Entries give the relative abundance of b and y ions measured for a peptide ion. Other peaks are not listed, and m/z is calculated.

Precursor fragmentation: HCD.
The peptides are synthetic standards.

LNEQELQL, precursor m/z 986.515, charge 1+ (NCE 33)
228.134 | 53 = b2
260.160 | 15 = y2
357.177 | 59 = b3
485.235 | 46 = b4
614.278 | 100 = b5
727.362 | 25 = b6
855.421 | 11 = b7

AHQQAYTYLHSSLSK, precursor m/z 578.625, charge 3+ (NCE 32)
147.113 | 30 = y1
209.103 | 100 = b2
234.145 | 26 = y2
268.632 | 3 = b5++
329.680 | 21 = y6++
337.162 | 25 = b3
347.229 | 5 = y3
386.222 | 3 = y7++
400.688 | 5 = b7++
434.261 | 13 = y4
465.220 | 17 = b4
467.753 | 5 = y8++
518.277 | 8 = y9++
521.293 | 49 = y5
536.258 | 25 = b5
599.809 | 5 = y10++
607.291 | 3 = b10++
635.327 | 3 = y11++
658.352 | 69 = y6
699.321 | 14 = b6
771.436 | 31 = y7
800.369 | 20 = b7
934.499 | 24 = y8
963.432 | 13 = b8
1035.547 | 20 = y9
1076.516 | 10 = b9
1198.610 | 15 = y10
1269.647 | 13 = y11

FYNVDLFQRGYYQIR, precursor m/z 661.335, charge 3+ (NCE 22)
311.139 | 17 = b2
425.182 | 10 = b3
478.259 | 2 = y7++
524.250 | 3 = b4
542.288 | 3 = y8++
579.325 | 1 = y4
615.823 | 7 = y9++
672.365 | 9 = y10++
729.878 | 36 = y11++
779.412 | 22 = y12++
836.434 | 100 = y13++
917.965 | 13 = y14++

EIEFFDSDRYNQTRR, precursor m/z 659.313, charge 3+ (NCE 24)
175.119 | 29 = y1
243.134 | 44 = b2
337.688 | 2 = y5++
372.177 | 29 = b3
432.268 | 3 = y3
497.270 | 80 = y7++
519.245 | 8 = b4
554.784 | 2 = y8++
598.300 | 67 = y9++
655.813 | 49 = y10++
666.313 | 3 = b5
729.348 | 55 = y11++
781.340 | 6 = b6
802.882 | 60 = y12++
867.403 | 100 = y13++
901.411 | 14 = b14++
983.399 | 3 = b8